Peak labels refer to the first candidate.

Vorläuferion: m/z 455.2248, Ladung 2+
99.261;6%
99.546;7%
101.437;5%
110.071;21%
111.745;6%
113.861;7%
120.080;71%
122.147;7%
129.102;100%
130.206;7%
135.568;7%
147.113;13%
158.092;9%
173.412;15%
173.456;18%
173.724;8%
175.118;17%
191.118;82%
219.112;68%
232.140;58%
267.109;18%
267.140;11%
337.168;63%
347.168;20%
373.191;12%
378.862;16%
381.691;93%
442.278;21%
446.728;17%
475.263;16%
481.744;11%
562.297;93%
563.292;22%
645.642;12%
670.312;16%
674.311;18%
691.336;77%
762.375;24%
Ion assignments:
120.080: immonium F
158.092: y1-17
175.118: y1
191.118: a2
219.112: b2
232.140: y2
337.168: y6-18(2+)
347.168: y3
381.691: y7(2+)
475.263: y4
562.297: y5
563.292: b5
674.311: y6-17
691.336: y6
762.375: y7
Sequence: FAESKDGR (very strong)
Chemical formula: C38H60N12O14; Error: -0.2 ppm; Matched intensity: 67%; Neutral mass: 908.435 Da; Order not fixed by the main ion series: none

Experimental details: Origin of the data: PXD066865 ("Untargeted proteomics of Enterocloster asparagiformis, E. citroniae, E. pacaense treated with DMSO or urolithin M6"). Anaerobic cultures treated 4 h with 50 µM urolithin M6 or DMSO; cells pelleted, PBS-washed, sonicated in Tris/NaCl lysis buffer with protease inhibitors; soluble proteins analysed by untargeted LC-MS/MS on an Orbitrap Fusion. Sample conditions: material: cell lysate; treatment: vehicle (DMSO); time: 4 h. The proteins were cleaved with trypsin. For these measurements the instrument was Orbitrap Fusion.